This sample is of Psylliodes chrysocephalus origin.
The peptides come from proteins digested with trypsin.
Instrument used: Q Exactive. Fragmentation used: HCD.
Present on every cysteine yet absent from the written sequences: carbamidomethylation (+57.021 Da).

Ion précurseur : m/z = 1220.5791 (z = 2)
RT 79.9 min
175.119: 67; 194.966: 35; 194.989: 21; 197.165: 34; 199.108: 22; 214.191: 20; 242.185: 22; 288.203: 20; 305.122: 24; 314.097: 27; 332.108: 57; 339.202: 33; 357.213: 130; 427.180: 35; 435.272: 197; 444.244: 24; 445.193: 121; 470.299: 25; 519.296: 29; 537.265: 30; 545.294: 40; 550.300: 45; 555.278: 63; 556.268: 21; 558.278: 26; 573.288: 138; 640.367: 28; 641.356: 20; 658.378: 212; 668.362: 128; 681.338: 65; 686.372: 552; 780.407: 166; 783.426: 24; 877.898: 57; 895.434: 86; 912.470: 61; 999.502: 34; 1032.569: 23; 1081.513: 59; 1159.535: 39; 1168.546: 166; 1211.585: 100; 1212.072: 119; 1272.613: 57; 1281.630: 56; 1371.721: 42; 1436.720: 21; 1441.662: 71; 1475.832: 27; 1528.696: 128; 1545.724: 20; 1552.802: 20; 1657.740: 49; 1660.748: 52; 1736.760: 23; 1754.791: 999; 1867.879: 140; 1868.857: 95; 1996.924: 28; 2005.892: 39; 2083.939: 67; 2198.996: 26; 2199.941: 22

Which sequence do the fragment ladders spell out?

Neutral mass 2439.144 Da (precursor m/z 1220.5791, 2+).

The y series goes from the C-terminus, and its starting value is water plus a proton (19.018):
y1 175.119: +156.101 = R
y2 288.203: +113.084 = L/I
y3 435.272: +147.069 = F
y4 550.300: +115.028 = D
y5 681.338: +131.038 = M
y6 780.407: +99.069 = V
y7 895.434: +115.027 = D
y8 1081.513: +186.079 = W
y9 1168.546: +87.033 = S
y10 1281.630: +113.084 = L/I
y11 1441.662: +160.032 = C(+57.02)
y12 1528.696: +87.034 = S
y13 1657.740: +129.044 = E
y14 1754.791: +97.051 = P
y15 1867.879: +113.088 = L/I
y16 1996.924: +129.045 = E
y17 2083.939: +87.015 = S
From the last y ion to the whole peptide (MH+): 356.21 = an unread stretch

b series, N-terminal residue first, counted from a proton (1.007):
b2 242.185: +241.178 = tentatively K + L/I, order unknown
b3 357.213: +115.028 = D
b4 444.244: +87.031 = S
b5 573.288: +129.044 = E
b6 686.372: +113.084 = L/I
b7 783.426: +97.054 = P
b8 912.470: +129.044 = E
b9 999.502: +87.032 = S
b10 1159.535: +160.033 = C(+57.02)
b11 1272.613: +113.078 = L/I
b13 1545.724: +273.111 = tentatively C(+57.02) + L/I, or S + W, order unknown
b14 1660.748: +115.024 = D
b? 2005.892: +345.144 = an unread stretch
Delta mass, final b ion to full peptide (MH+ minus water): 416.25 = an unread stretch

Partial sequence: [241.178]DSELPESCLSWDVMDFLR. Mass does not tell L from I, so L stands for either.

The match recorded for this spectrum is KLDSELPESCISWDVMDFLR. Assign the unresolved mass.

241.178 Da is KL, whose residues add up to 241.179.
The peptide's calculated mass is 2439.145 Da.

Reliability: 0.99
Annotation: 175.119 = y1, 214.191 = a2, 242.185 = b2, 288.203 = y2, 314.097 = internal-DSE-H2O, 332.108 = internal-DSE, 339.202 = b3-H2O, 357.213 = b3, 435.272 = y3, 444.244 = b4, 445.193 = internal-LDSE, 545.294 = a5, 550.300 = y4, 555.278 = b5-H2O, 573.288 = b5, 658.378 = a6, 668.362 = b6-H2O, 681.338 = y5, 686.372 = b6, 780.407 = y6, 783.426 = b7, 877.898 = y14(2+), 895.434 = y7, 912.470 = b8, 999.502 = b9, 1081.513 = y8, 1159.535 = b10, 1168.546 = y9, 1211.585 = precursor-H2O(2+), 1212.072 = precursor-NH3(2+), 1272.613 = b11, 1281.630 = y10, 1441.662 = y11, 1528.696 = y12, 1545.724 = b13, 1657.740 = y13, 1660.748 = b14, 1754.791 = y14, 1867.879 = y15, 1996.924 = y16, 2005.892 = b17, 2083.939 = y17